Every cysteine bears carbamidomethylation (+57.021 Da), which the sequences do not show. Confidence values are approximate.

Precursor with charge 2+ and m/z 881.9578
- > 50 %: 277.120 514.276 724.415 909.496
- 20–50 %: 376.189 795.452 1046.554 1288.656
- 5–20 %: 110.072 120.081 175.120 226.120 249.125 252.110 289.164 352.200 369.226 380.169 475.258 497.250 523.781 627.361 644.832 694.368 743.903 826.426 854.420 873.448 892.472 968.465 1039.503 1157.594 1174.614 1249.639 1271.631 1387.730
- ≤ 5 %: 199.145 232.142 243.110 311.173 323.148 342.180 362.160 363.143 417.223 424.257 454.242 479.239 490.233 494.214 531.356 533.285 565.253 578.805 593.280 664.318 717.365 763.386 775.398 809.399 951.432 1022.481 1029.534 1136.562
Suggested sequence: FEVVNQHNAPIPQGGR (99%)
Monoisotopic mass: 1761.8911 Da
Matched intensity: 91%
Bonds covered: 14 of 15
Protein match: Protein transport protein Sec23A (SEC23A, Q15436)
Residues: 461-476
Organism: Homo sapiens
Precursor neutral mass: 1761.901 Da
Fragment assignments: {"y5": 514.276, "b2": 277.120, "y7": 724.415, "y9": 909.496, "y10": 1046.554, "b3": 376.189, "y8": 795.452, "y12": 1288.656, "a2": 249.125, "y5-NH3": 497.250, "y11": 1174.614, "y1": 175.120, "y3": 289.164, "b9": 1039.503, "immonium F": 120.081, "immonium H": 110.072, "b8": 968.465, "y13": 1387.730, "b11": 1249.639, "b7": 854.420, "int(PQ)": 226.120, "y12++": 644.832, "y10++": 523.781, "y13++": 694.368, "b4": 475.258, "p-NH3++": 873.448, "a7": 826.426, "y11-NH3": 1157.594, "int(NQH)": 380.169, "y9-NH3": 892.472, "int(HN)": 252.110, "y14++": 743.903, "y6": 627.361, "y12-NH3": 1271.631, "b8-NH3": 951.432, "y10-NH3": 1029.534, "int(HNA)": 323.148, "b9-NH3": 1022.481, "int(NQ)": 243.110, "b10": 1136.562, "int(VV)": 199.145, "int(NQHN)": 494.214, "y2": 232.142, "int(VNQ)": 342.180, "b6": 717.365, "y4": 417.223, "int(VNQH)": 479.239}

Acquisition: The biological source of the sample is Homo sapiens. Experimental condition: clinical group: histologically normal; time: adult; material: liver; extract: basic reversed-phase peptide fractionation; method: basic reversed-phase fractionation, LTQ Orbitrap Velos; fraction: 07. Fragmentation method: HCD.